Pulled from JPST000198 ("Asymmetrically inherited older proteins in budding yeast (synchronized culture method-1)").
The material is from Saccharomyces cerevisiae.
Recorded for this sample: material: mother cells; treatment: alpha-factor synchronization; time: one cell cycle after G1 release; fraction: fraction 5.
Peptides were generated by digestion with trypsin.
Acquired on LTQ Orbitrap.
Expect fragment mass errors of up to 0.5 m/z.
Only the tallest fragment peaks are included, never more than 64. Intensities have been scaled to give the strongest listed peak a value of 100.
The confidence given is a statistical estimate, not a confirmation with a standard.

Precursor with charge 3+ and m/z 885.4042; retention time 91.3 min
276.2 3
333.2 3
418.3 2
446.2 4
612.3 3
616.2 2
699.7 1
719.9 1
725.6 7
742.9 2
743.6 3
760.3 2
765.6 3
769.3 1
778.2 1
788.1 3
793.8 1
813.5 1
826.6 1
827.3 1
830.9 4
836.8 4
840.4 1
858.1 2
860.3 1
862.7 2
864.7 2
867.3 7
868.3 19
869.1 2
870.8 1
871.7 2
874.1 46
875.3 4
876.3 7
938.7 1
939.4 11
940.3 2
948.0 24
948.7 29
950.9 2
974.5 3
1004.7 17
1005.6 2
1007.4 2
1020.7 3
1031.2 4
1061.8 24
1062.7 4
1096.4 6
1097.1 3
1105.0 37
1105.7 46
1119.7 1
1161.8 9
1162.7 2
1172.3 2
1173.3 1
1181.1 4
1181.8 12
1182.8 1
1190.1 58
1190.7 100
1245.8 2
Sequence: FQGLSNIENSDMAQVNHEMSQFK
Assignment confidence: very high
Modified residues: none | Monoisotopic mass: 2653.1901 Da | Error: +0.3 ppm | Protein match: DNA repair protein RAD50 (RAD50, P12753)
Peak identities: [(333.2, "b(3)+"), (418.3, "a(4)+"), (446.2, "b(4)+"), (725.6, "y(12)++"), (760.3, "b(7)+"), (939.4, "y(16)-NH3++ or y(16)-H2O++"), (948.0, "y(16)++"), (1004.7, "y(17)++"), (1061.8, "y(18)++"), (1105.0, "y(19)++"), (1161.8, "y(20)++"), (1190.1, "y(21)++")]